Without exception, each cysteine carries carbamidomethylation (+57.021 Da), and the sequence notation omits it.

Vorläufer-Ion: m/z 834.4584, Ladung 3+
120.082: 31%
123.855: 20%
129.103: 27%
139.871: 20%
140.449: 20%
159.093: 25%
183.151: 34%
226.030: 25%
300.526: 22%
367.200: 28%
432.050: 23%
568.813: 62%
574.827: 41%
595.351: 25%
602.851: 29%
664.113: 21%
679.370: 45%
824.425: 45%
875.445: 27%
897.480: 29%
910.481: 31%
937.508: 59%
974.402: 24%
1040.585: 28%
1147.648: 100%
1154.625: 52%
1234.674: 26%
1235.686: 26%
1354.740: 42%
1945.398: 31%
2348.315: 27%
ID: QLLAREDTLNISPILNDTSIFK [90%]
Modifications: none
Calculated mass: 2500.3537 Da
Precursor mass error: -0.1 ppm
Share of listed intensity explained: 53%
Taxon: Trichoplusia ni
Order taken from the database: Q1-L9, P13-I14, N16-D17, T18-K22
Ion assignments:
mz,ion
1147.65,y10
568.81,b10-H2O++
937.51,y8
1154.63,b10
824.43,y7
1354.74,b12
120.08,imm. F
910.48,b8-NH3
1040.59,b9
129.10,y1-H2O
1235.69,y11 isotope
1234.67,y11
595.35,y5

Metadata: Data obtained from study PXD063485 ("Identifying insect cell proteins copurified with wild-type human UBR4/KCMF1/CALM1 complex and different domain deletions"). The sample analysed here came from Trichoplusia ni. Conditions of this sample: strain: High Five cells; material: purified recombinant human UBR4/KCMF1/CALM1 complex with copurified insect proteins; extract: HisTrap affinity and size-exclusion purification. For digestion, trypsin was used. MS instrument: Orbitrap Exploris 480 | fragmentation: HCD.